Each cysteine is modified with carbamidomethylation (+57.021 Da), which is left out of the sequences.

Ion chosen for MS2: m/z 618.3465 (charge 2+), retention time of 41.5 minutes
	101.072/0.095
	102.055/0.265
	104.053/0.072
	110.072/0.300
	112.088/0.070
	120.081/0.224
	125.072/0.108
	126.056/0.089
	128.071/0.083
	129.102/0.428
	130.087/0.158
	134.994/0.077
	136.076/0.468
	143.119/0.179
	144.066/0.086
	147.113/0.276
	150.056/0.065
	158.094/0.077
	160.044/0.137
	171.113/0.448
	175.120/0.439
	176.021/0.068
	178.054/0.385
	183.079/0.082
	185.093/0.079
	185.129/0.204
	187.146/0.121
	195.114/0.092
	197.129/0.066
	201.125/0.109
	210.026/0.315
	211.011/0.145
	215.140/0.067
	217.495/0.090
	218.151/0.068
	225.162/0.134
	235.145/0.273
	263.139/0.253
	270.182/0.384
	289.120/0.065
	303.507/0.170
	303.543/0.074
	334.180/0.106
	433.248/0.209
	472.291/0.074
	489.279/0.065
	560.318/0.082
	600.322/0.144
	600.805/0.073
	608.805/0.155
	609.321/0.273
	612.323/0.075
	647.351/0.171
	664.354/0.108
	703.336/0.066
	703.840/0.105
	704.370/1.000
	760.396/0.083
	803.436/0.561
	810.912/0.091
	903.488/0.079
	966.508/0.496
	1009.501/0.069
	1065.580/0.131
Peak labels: 175.12: y1 +R, 560.32: y6, 647.35: y7 +S, 704.37: y8 +G, 803.44: y9 +V, 966.51: y10 +Y, 1065.58: y11 +V, 171.11: b2 +VA, 270.18: b3 +V, 433.25: b4 +Y, 158.09: y1-NH3, 143.12: a2, 235.15: internal VY-CO, 263.14: internal VY, 334.18: internal AVY, 112.09: R-NH3 immonium, 136.08: Y immonium
Putative peptide: VAVYVGSGTGGLR (firm)
Modifications: none
Chemical formula: C54H90N16O17
Bond coverage: 7 of 12
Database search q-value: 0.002
Observed mass: 1234.678 Da
Stretches of unproven order: V1-A2, G8-L12

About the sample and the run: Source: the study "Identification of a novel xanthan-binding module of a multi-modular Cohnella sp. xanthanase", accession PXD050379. Material from Cohnella sp. was analysed. Peptides were generated by digestion with trypsin. The peptide ions were fragmented by HCD; the mass spectrometer was Q Exactive HF.